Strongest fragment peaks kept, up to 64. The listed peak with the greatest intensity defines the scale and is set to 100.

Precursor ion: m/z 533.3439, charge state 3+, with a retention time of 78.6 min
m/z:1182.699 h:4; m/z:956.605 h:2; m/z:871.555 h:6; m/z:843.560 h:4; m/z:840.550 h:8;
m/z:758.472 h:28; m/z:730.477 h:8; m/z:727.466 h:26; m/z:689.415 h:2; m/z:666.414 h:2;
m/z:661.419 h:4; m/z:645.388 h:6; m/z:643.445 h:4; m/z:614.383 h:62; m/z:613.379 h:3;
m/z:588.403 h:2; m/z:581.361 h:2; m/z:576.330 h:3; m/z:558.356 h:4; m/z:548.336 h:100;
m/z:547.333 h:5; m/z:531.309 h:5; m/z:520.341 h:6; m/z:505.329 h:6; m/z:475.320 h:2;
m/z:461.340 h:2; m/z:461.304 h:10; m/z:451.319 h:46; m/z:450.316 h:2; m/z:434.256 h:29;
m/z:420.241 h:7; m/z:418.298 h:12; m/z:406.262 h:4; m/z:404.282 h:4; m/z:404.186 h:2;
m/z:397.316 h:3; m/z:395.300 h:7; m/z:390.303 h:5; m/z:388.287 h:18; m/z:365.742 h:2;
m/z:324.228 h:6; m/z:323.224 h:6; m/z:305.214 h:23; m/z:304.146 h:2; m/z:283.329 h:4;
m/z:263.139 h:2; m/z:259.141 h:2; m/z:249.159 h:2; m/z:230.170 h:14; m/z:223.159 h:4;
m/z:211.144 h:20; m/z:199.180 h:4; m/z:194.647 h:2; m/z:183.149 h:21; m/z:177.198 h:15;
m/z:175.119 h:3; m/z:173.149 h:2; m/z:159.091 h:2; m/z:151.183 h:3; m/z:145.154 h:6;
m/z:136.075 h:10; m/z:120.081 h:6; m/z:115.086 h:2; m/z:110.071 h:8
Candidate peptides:
- DK(tmtpro)PLIIYK(tmtpro) 99%
Chemical formula: C64[13C]14H130N12[15N]4O18 | Share of listed intensity explained: 62% | Backbone bonds with an ion: 6 of 7 | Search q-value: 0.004 | Taxon: Mus musculus
Matched peaks:
Y immonium: 136.075
internal-PL-CO: 183.149
internal-PL: 211.144
cleaved tag: 305.214
internal-PLI: 324.228
y1: 451.319
a2: 520.341
b2-NH3: 531.309
b2: 548.336
y2: 614.383
internal-K(tmtpro)PL: 643.445
b3: 645.388
y3: 727.466
a4: 730.477
b4: 758.472
y4: 840.550
a5: 843.560
b5: 871.555

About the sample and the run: The sample analysed here came from Mus musculus. enzyme=trypsin. The instrument used was Orbitrap Fusion Lumos.